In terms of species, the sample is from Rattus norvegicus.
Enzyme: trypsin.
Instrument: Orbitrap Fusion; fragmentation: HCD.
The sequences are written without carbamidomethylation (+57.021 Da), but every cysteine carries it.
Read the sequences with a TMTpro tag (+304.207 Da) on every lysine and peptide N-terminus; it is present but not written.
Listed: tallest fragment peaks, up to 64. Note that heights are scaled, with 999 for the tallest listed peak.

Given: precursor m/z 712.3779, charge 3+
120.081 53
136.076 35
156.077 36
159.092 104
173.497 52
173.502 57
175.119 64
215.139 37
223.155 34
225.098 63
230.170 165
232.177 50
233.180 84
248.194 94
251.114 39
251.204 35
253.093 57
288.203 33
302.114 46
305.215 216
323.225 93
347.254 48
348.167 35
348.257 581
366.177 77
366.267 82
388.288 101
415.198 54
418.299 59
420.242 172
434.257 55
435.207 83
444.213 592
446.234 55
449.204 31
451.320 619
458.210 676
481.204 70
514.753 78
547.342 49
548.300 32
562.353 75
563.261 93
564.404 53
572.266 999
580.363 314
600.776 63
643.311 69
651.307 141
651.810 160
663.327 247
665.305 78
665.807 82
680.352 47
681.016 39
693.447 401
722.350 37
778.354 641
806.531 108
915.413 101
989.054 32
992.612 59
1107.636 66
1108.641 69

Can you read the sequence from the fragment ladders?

The precursor is at m/z 712.3779, its charge is 3+, and its neutral mass is 2134.112 Da.

y ladder (C-terminus first), start = water + proton (19.018):
y1 451.320: +432.302 = K(+304.21)
y2 580.363: +129.043 = E
y3 693.447: +113.084 = L/I
y4 806.531: +113.084 = L/I
y5 992.612: +186.081 = W
y6 1107.636: +115.024 = D
Step from the final y ion to the whole peptide (MH+): 1027.48 = unidentified residues

b series, read from the N-terminus, starting from a proton (1.007):
b1 420.242: +419.235 = D with the terminal +304.21
b2 548.300: +128.058 = Q
b3 663.327: +115.027 = D
b4 778.354: +115.027 = D
b5 915.413: +137.059 = H

Given the precursor mass, the b ion at 915.413 and the y ion at 1107.636 break bonds that are 113.08 apart: L/I

The spectrum matches DQDDHIDWLLEK, whose calculated mass is 2134.119 Da. The steps do not tell L from I, so the letters chosen there are not shown by the ladders.

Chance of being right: 99%
Explained peaks: b7++ at 572.266, b5++ at 458.210, b4 at 778.354, y1 at 451.320, y3 at 693.447, y2 at 580.363, b3 at 663.327, cleaved tag at 305.215, b1 at 420.242, y4 at 806.531, imm(W) at 159.092, b5 at 915.413, b7-H2O++ at 563.261, b8++ isotope at 665.807, b8++ at 665.305, b6++ at 514.753, int. DHI at 366.177, y2-H2O at 562.353, int. DDHI at 481.204, y6 isotope at 1108.641, y6 at 1107.636, int. DH-CO at 225.098, y5 at 992.612, int. DH at 253.093, int. IDW at 415.198, int. DW at 302.114, b2 at 548.300, b5-H2O++ at 449.204